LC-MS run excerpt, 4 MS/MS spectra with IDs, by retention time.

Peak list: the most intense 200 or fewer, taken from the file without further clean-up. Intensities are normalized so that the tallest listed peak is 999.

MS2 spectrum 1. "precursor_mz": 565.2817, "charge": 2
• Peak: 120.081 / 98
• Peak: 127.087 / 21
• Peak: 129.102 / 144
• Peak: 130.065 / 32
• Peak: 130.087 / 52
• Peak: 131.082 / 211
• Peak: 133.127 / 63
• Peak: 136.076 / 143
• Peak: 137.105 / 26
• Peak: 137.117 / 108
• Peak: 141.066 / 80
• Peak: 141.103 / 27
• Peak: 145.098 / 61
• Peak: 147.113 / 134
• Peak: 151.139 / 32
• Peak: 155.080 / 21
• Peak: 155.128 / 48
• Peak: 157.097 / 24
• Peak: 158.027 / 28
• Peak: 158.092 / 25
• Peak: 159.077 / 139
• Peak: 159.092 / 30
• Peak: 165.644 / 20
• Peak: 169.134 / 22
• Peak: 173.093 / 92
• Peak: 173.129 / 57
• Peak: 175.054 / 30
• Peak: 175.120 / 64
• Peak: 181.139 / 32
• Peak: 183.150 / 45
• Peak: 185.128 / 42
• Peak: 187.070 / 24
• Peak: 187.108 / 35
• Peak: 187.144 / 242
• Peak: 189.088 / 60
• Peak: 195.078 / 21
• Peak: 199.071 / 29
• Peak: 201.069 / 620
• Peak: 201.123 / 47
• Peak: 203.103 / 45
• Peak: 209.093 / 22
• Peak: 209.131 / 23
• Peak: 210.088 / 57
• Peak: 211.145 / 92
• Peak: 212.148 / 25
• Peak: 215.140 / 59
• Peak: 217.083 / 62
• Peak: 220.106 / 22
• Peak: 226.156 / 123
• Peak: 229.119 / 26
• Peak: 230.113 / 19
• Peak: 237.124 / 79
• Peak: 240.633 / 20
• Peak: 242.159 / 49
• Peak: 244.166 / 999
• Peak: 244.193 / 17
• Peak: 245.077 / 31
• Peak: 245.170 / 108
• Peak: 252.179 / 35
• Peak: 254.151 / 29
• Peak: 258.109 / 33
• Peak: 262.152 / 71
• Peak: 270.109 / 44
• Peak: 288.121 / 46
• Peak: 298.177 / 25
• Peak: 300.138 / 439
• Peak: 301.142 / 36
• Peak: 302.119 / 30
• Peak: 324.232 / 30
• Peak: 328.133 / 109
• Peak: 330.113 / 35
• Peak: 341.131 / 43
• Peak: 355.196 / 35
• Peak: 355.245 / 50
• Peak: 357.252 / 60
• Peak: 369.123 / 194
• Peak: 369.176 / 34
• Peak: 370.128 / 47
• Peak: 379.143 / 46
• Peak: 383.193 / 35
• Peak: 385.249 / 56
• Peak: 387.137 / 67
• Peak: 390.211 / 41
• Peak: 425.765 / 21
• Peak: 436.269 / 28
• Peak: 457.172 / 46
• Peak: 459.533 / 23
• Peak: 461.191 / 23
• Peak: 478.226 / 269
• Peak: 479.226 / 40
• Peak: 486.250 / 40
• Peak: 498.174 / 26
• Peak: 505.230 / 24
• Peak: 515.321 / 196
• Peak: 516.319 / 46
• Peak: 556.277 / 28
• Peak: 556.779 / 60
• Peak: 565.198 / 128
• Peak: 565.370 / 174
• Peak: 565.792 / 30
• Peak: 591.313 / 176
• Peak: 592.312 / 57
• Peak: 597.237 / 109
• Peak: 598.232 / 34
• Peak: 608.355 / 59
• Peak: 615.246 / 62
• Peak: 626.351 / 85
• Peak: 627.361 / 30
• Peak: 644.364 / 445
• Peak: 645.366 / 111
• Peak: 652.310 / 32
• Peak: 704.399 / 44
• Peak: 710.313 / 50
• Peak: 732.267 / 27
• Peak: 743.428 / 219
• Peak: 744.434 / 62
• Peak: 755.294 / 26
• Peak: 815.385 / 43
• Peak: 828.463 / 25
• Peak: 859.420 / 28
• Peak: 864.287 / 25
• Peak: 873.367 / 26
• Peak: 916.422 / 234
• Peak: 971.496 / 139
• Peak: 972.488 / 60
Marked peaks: 147.113 y(1), 244.166 y(2), 357.252 y(3), 515.321 y(5), 644.364 y(6), 743.428 y(7), 971.496 y(8), 486.250 y(8)^2, 159.077 b(2), 387.137 b(3), 615.246 b(5), 129.102 y(1)-H2O, 130.087 y(1)-NH3, 226.156 y(2)-H2O, 626.351 y(6)-H2O, 141.066 b(2)-H2O, 369.123 b(3)-H2O, 597.237 b(5)-H2O, 131.082 a(2), 556.277 parent-H2O^2, 556.779 parent-NH3^2, 270.109 int. EGT-H2O, 288.121 int. EGT, 245.170 y(2)+i, 370.128 b(3)-H2O+i, 645.366 y(6)+i, 744.434 y(7)+i
Candidates:
  GTC[+125.0477]VEGTIPK: very likely
Protein: Ubiquitin carboxyl-terminal hydrolase 7 (USP7, Q93009)

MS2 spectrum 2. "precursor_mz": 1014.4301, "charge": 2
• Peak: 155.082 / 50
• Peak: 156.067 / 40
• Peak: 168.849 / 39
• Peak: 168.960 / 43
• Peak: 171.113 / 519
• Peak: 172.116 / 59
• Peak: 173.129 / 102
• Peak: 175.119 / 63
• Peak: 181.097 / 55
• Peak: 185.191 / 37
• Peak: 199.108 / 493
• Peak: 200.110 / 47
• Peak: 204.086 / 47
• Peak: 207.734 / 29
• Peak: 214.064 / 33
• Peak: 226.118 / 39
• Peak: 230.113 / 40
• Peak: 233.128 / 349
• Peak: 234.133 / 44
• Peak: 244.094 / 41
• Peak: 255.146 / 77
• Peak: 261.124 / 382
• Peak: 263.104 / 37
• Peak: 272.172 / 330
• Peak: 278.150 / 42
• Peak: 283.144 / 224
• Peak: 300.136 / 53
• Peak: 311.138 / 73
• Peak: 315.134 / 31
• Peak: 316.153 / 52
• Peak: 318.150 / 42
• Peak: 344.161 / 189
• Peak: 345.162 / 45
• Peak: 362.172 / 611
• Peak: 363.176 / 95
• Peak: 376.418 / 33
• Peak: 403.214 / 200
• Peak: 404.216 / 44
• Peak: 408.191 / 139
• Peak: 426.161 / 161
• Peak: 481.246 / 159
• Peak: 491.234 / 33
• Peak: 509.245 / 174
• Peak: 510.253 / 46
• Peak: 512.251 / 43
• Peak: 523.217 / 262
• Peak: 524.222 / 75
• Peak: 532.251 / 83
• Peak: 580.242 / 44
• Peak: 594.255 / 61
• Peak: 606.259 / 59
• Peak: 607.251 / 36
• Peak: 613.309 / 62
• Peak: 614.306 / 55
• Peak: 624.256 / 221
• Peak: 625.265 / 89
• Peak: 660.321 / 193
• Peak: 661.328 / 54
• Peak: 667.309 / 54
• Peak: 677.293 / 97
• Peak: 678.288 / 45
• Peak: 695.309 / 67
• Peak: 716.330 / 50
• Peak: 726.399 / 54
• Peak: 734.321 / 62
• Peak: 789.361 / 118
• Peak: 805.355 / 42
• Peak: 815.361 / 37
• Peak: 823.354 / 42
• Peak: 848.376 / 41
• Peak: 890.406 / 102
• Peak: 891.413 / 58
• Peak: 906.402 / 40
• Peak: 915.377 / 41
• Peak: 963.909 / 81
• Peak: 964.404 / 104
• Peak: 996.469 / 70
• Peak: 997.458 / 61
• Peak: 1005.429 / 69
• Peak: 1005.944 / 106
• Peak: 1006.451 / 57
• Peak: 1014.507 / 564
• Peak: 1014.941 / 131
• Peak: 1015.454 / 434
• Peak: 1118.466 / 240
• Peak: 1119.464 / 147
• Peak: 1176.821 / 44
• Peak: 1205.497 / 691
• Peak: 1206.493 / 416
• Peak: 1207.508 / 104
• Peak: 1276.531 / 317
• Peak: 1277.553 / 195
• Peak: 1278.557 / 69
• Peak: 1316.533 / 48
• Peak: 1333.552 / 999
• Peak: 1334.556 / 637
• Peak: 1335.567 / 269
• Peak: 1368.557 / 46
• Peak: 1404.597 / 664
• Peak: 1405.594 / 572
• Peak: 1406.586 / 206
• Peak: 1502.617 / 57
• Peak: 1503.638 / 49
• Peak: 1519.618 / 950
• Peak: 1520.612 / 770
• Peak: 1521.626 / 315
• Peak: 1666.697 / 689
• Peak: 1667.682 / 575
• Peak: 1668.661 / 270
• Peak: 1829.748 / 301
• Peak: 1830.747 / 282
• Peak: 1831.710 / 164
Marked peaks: 175.119 y(1), 272.172 y(2), 403.214 y(3), 532.251 y(4), 660.321 y(5), 789.361 y(6), 890.406 y(7), 1118.466 y(8), 1205.497 y(9), 1276.531 y(10), 1333.552 y(11), 1404.597 y(12), 1519.618 y(13), 1666.697 y(14), 1829.748 y(15), 915.377 y(15)^2, 963.909 y(16)^2, 199.108 b(2), 362.172 b(3), 509.245 b(4), 695.309 b(6), 823.354 b(8), 1368.557 b(12), 255.146 y(2)-NH3, 594.255 y(9)-H2O^2, 1316.533 y(11)-NH3, 1502.617 y(13)-NH3, 181.097 b(2)-H2O, 344.161 b(3)-H2O, 491.234 b(4)-H2O, 606.259 b(5)-H2O, 677.293 b(6)-H2O, 734.321 b(7)-H2O, 805.355 b(8)-H2O, 171.113 a(2), 481.246 a(4), 667.309 a(6), 1005.429 parent-H2O^2, 233.128 int. PY-CO, 244.094 int. DAG, 261.124 int. PY, 263.104 int. FD, 283.144 int. YF-CO, 311.138 int. YF, 408.191 int. PYF, 523.217 int. PYFD, 172.116 a(2)+i, 200.110 b(2)+i, 234.133 int. PY-CO+i, 345.162 b(3)-H2O+i, 363.176 b(3)+i, 404.216 y(3)+i, 510.253 b(4)+i, 524.222 int. PYFD+i, 661.328 y(5)+i, 891.413 y(7)+i, 964.404 y(16)^2+i, 1119.464 y(8)+i, 1206.493 y(9)+i, 1334.556 y(11)+i, 1335.567 y(11)+2i, 1405.594 y(12)+i, 1406.586 y(12)+2i, 1520.612 y(13)+i, 1521.626 y(13)+2i, 1830.747 y(15)+i
Candidates:
  TPYFDAGASC[+125.0477]TEQEMPR: very likely
Protein: Nectin-2 (NECTIN2, Q92692)

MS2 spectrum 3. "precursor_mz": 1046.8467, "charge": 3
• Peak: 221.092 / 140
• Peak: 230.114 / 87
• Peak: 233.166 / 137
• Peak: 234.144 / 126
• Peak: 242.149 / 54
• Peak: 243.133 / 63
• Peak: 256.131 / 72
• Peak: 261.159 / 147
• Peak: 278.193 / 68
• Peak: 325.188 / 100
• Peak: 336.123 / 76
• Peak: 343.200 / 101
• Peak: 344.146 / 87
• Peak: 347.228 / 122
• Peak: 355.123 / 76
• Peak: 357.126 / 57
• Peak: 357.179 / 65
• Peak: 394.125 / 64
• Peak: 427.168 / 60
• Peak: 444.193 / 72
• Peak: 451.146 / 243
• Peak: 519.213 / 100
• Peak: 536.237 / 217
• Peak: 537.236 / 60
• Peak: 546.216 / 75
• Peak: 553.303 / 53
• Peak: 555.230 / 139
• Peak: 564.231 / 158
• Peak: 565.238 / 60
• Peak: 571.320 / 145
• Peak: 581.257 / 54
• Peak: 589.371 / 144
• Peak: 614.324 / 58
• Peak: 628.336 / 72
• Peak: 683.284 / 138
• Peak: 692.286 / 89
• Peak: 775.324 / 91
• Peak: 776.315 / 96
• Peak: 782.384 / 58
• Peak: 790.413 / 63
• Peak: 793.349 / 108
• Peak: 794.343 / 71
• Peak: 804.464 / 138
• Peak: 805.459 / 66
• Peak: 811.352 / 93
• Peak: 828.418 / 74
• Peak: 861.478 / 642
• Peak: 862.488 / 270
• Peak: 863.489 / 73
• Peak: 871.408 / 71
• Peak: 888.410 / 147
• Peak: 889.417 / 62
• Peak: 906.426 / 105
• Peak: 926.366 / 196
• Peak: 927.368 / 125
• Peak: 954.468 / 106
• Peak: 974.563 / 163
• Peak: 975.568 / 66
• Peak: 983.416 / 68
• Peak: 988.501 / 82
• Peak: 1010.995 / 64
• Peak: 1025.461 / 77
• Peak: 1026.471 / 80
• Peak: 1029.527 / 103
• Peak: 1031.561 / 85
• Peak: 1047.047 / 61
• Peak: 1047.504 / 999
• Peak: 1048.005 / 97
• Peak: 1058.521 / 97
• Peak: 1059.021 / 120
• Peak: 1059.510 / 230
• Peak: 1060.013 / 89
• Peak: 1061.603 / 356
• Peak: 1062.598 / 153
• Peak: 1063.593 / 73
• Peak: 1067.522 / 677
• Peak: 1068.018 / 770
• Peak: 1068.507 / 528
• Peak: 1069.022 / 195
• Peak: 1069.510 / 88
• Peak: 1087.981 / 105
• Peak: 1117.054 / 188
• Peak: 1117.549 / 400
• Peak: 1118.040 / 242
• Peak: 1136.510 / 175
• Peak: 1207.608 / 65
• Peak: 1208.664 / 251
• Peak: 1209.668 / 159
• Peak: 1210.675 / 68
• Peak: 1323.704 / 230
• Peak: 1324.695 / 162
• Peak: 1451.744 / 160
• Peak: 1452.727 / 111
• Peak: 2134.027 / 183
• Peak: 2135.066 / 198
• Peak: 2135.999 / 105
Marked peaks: 234.144 y(2), 347.228 y(3), 589.371 y(4), 804.464 y(6), 861.478 y(7), 974.563 y(8), 1061.603 y(9), 1208.664 y(10), 1323.704 y(11), 1451.744 y(12), 790.413 y(13)^2, 2134.027 y(17), 1067.522 y(17)^2, 1117.054 y(18)^2, 221.092 b(2), 336.123 b(3), 451.146 b(4), 564.231 b(5), 692.286 b(6), 793.349 b(7), 906.426 b(8), 1058.521 y(17)-H2O^2, 546.216 b(5)-H2O, 775.324 b(7)-H2O, 776.315 b(7)-NH3, 888.410 b(8)-H2O, 536.237 a(5), 230.114 int. QT, 242.149 int. LQ, 325.188 int. LQT-H2O, 343.200 int. LQT, 344.146 int. DDL, 357.126 int. C[+125.0477]Q, 357.179 int. DLQ, 394.125 int. YDD, 427.168 int. PTC[+125.0477], 571.320 int. SQK[+114.0429]L, 683.284 int. PTC[+125.0477]QQ, 537.236 a(5)+i, 565.238 b(5)+i, 862.488 y(7)+i, 863.489 y(7)+2i, 889.417 b(8)-H2O+i, 975.568 y(8)+i, 1059.021 y(17)-H2O^2+i, 1062.598 y(9)+i, 1063.593 y(9)+2i, 1068.018 y(17)^2+i, 1117.549 y(18)^2+i, 1209.668 y(10)+i, 1210.675 y(10)+2i
Candidates:
  GYDDLQTIVPTC[+125.0477]QQQDFSIGSQK[+114.0429]LSK: very likely
Protein: Max-like protein X (MLX, Q9UH92)

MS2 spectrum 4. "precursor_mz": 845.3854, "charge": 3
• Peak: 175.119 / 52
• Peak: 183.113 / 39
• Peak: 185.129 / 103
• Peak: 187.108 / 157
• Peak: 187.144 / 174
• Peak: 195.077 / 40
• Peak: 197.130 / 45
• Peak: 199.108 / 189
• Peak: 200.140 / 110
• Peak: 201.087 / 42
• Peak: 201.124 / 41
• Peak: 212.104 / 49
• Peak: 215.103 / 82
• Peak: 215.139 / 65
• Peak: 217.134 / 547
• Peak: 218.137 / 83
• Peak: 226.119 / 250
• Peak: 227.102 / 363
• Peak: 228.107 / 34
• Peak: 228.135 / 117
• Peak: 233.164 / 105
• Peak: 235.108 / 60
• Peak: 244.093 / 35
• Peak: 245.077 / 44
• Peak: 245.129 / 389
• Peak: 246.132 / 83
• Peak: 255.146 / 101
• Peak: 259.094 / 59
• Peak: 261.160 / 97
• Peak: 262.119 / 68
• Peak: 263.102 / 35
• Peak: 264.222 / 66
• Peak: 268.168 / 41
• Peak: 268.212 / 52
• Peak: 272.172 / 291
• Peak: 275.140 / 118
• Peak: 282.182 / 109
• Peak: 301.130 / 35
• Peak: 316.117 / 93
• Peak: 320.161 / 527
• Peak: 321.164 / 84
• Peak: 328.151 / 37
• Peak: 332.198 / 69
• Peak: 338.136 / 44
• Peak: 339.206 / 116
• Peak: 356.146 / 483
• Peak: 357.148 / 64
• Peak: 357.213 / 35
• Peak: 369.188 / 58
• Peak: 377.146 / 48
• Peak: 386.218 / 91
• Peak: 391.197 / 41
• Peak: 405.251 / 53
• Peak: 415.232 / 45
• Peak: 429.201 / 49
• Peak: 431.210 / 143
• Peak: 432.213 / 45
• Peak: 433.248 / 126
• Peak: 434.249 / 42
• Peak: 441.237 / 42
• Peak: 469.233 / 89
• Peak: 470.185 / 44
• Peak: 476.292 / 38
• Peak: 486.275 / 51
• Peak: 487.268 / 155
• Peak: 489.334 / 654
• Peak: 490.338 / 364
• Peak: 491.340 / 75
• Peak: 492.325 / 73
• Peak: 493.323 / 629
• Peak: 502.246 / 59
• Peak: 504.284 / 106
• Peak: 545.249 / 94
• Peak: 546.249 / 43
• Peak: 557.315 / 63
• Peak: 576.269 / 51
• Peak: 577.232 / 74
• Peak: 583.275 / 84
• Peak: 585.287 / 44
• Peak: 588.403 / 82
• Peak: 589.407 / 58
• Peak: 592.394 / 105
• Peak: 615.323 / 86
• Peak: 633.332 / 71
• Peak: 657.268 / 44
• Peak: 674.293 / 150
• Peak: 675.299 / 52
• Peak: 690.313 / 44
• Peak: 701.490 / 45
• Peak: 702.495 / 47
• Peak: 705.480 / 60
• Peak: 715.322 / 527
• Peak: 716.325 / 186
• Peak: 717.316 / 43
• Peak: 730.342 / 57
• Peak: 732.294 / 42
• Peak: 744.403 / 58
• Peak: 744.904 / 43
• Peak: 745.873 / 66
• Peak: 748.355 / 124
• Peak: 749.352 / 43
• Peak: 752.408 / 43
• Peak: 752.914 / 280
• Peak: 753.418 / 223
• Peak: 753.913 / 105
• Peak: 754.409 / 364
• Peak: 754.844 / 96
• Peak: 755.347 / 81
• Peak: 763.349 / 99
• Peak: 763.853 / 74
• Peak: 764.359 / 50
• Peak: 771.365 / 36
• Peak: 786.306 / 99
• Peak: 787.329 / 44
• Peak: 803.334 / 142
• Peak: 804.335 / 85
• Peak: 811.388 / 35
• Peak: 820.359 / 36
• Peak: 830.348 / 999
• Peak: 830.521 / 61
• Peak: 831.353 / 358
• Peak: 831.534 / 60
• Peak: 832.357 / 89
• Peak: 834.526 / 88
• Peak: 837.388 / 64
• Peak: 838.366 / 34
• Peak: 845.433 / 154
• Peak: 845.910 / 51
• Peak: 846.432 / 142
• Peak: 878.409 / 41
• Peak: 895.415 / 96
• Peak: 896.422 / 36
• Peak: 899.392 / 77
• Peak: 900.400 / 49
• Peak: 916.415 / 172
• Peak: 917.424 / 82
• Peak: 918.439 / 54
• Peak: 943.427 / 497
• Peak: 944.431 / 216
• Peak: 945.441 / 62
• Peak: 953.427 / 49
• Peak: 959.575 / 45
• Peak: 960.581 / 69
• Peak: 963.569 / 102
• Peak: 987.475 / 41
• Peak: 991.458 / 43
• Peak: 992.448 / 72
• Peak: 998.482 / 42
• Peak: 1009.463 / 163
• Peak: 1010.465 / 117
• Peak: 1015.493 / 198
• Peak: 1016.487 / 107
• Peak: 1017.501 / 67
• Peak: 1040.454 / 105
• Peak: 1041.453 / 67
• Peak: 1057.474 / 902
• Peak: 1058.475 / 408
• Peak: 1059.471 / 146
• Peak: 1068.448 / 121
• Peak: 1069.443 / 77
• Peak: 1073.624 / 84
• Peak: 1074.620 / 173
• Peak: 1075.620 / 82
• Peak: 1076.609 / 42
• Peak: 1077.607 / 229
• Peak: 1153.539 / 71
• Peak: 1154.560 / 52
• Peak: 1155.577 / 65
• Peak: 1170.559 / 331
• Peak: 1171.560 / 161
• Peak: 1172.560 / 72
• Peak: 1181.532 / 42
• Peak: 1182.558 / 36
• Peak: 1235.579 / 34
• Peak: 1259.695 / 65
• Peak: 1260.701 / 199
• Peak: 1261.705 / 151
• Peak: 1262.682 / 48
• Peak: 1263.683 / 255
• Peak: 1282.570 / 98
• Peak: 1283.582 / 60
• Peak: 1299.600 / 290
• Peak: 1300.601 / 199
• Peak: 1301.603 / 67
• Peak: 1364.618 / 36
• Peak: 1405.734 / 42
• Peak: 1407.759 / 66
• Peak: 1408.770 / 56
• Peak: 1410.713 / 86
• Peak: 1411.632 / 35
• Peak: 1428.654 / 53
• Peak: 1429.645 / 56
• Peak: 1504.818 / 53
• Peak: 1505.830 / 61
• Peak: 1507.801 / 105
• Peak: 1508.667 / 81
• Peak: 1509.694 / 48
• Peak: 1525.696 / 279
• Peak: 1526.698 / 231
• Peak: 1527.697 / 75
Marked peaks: 175.119 y(1), 272.172 y(2), 386.218 y(3), 487.268 y(4), 715.322 y(5), 830.348 y(6), 943.427 y(7), 1057.474 y(8), 1170.559 y(9), 1299.600 y(10), 1428.654 y(11), 1525.696 y(12), 763.349 y(12)^2, 1181.532 y(19)^2, 320.161 b(3), 433.248 b(4), 504.284 b(5), 633.332 b(6), 748.355 b(7), 895.415 b(8), 1009.463 b(9), 1364.618 b(12), 255.146 y(2)-NH3, 369.188 y(3)-NH3, 1040.454 y(8)-NH3, 1153.539 y(9)-NH3, 1282.570 y(10)-NH3, 1411.632 y(11)-NH3, 1508.667 y(12)-NH3, 754.844 y(12)-NH3^2, 415.232 b(4)-H2O, 486.275 b(5)-H2O, 615.323 b(6)-H2O, 730.342 b(7)-H2O, 991.458 b(9)-H2O, 992.448 b(9)-NH3, 405.251 a(4), 316.117 int. AED, 332.198 int. AFL, 338.136 int. PEE-H2O, 356.146 int. PEE, 377.146 int. DFN, 429.201 int. LAED, 469.233 int. PEEI, 583.275 int. PEEIN, 321.164 b(3)+i, 357.148 int. PEE+i, 434.249 b(4)+i, 716.325 y(5)+i, 749.352 b(7)+i, 755.347 y(12)-NH3^2+i, 763.853 y(12)^2+i, 764.359 y(12)^2+2i, 831.353 y(6)+i, 832.357 y(6)+2i, 896.422 b(8)+i, 944.431 y(7)+i, 945.441 y(7)+2i, 1010.465 b(9)+i, 1041.453 y(8)-NH3+i, 1058.475 y(8)+i, 1059.471 y(8)+2i, 1171.560 y(9)+i, 1172.560 y(9)+2i, 1283.582 y(10)-NH3+i, 1300.601 y(10)+i, 1301.603 y(10)+2i, 1526.698 y(12)+i, 1527.697 y(12)+2i
Candidates:
  TAFLAEDFNPEEINLDC[+125.0477]TNPR: very likely
Protein: Rab-like protein 3 (RABL3, Q5HYI8)

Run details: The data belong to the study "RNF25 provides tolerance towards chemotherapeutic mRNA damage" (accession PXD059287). This one is from Homo sapiens. Sample conditions: strain: HAP1; material: cells; dose: 5 µM; time: 4 hours; extract: diGly (ubiquitin remnant) peptide enrichment. Protein digestion was performed with trypsin. Peptides were fragmented with HCD and the spectra were recorded on Q Exactive Plus.